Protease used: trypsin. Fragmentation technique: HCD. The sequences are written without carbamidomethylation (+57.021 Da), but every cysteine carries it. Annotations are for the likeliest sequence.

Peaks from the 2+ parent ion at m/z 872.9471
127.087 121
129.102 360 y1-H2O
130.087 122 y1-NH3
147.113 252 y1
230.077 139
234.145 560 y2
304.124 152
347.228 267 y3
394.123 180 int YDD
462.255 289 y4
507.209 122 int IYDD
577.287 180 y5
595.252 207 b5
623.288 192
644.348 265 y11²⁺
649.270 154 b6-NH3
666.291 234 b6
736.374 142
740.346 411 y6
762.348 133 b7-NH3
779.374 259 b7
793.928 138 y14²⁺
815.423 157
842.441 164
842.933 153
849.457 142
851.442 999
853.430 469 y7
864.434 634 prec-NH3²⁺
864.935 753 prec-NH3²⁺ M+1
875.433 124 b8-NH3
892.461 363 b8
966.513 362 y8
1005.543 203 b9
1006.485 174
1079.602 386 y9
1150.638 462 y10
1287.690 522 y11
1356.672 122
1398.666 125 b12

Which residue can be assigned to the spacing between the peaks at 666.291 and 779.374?
A gap of 113.083 fits leucine or isoleucine (L/I), residue mass 113.084.

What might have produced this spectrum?
(+43.01)-DNGKHALIIYDDLSK
Confidence: 98%

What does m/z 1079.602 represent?
Ion y9 is the peak at m/z 1079.602: the last 9 residues (LIIYDDLSK), charge 1+.